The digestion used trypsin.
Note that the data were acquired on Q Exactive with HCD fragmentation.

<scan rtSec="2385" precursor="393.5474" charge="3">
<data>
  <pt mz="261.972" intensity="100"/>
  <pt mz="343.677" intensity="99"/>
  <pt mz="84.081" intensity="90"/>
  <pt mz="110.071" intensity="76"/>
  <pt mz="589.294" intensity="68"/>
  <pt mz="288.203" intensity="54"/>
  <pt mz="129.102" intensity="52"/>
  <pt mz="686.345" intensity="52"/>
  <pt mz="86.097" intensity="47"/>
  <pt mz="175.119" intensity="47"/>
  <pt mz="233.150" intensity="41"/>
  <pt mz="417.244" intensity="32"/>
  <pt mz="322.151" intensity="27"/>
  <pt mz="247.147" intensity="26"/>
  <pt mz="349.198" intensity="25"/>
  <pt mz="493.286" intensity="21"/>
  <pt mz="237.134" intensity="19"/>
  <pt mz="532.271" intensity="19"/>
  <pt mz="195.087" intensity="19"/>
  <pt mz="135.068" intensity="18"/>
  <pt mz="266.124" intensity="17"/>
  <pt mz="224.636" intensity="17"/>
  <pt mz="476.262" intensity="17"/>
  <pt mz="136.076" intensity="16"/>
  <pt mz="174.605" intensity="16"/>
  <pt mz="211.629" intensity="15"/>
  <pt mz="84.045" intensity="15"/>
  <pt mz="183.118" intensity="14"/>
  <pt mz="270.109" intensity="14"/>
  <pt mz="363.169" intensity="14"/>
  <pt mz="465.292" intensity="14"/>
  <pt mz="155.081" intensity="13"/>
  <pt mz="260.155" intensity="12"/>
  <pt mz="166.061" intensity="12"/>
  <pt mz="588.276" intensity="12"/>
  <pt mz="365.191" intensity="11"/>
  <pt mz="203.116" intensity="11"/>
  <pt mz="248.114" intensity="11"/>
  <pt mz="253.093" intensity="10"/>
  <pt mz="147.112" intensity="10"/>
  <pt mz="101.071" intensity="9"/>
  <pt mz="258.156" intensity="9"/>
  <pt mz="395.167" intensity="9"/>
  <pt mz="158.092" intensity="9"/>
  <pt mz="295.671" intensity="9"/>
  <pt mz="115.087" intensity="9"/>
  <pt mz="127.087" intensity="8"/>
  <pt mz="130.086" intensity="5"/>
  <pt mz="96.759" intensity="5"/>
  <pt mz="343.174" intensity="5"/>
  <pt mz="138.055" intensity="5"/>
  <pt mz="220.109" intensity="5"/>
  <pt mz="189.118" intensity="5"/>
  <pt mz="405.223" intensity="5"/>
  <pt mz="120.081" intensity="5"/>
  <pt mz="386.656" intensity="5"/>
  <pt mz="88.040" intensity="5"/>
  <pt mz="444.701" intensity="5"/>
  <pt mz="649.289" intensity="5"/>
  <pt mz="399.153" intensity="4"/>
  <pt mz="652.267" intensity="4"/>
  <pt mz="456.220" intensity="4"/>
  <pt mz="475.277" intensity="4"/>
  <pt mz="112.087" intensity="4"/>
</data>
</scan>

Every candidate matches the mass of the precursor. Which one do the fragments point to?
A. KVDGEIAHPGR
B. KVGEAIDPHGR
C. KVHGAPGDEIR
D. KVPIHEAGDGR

Candidate C, KVHGAPGDEIR. b and y ion matches: 1 for A, 1 for B, 12 for C and 1 for D.

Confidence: 99%
Peaks accounted for:
- 175.119: y1
- 288.203: y2
- 417.244: y3
- 532.271: y4
- 589.294: y5
- 686.345: y6
- 343.677: y6²⁺
- 183.118: b3²⁺
- 211.629: b4²⁺
- 493.286: b5
- 247.147: b5²⁺
- 295.671: b6²⁺
- 158.092: y1-NH3
- 174.605: b3-NH3²⁺
- 405.223: b4-NH3
- 203.116: b4-NH3²⁺
- 475.277: b5-H2O
- 476.262: b5-NH3
- 465.292: a5
- 127.087: PG-CO internal
- 155.081: PG internal
- 195.087: HG internal
- 237.134: VH internal
- 266.124: HGA internal
- 270.109: PGD internal
- 365.191: VHGA internal
- 399.153: PGDE internal
- 84.045: immonium E-H2O
- 84.081: immonium K-NH3
- 86.097: immonium L/I
- 88.040: immonium D
- 110.071: immonium H
- 112.087: immonium R-NH3